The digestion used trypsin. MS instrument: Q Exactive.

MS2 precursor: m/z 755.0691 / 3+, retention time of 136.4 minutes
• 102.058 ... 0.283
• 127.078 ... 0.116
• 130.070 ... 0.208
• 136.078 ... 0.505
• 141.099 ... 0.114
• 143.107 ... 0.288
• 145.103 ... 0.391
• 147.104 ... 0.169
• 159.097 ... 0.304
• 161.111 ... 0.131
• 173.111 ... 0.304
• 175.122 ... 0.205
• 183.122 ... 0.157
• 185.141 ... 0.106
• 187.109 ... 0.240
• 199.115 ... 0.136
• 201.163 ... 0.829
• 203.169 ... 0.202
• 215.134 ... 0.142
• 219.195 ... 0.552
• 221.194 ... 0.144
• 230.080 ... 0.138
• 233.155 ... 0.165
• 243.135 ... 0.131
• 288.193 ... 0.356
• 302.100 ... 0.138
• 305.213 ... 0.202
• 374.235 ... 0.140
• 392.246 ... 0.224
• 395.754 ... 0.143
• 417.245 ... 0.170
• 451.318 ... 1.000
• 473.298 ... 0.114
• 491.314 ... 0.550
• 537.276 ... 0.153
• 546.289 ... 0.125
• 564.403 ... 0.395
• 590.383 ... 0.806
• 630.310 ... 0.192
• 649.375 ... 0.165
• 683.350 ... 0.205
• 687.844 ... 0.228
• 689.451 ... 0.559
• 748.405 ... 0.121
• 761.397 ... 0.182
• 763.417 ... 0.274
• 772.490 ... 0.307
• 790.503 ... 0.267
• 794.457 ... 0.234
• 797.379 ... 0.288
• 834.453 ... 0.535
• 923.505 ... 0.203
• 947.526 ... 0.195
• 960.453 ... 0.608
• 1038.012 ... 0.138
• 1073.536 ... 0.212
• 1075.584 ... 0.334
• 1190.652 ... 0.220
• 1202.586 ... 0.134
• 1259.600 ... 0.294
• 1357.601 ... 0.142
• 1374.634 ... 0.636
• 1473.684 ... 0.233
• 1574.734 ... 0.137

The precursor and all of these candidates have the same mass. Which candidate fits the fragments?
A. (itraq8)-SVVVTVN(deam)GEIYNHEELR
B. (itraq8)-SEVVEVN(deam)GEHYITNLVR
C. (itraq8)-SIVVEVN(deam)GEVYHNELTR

(itraq8)-SVVVTVN(deam)GEIYNHEELR, candidate A. Ion matches (b and y): 20 for A, 3 for B and 2 for C.

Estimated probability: 99%
Annotated peaks: 136.078 immonium Y | 175.122 y1+ | 243.135 int EI | 302.100 int N(deam)GE | 305.213 tag ion | 392.246 b1+ | 417.245 y3+ | 473.298 b2-H2O+ | 491.314 b2+ | 537.276 y8++ | 546.289 y4+ | 590.383 b3+ | 630.310 y10++ | 683.350 y5+ | 689.451 b4+ | 772.490 b5-H2O+ | 790.503 b5+ | 797.379 y6+ | 960.453 y7+ | 1073.536 y8+ | 1190.652 b9+ | 1202.586 y9+ | 1259.600 y10+ | 1357.601 y11-NH3+ | 1374.634 y11+ | 1473.684 y12+ | 1574.734 y13+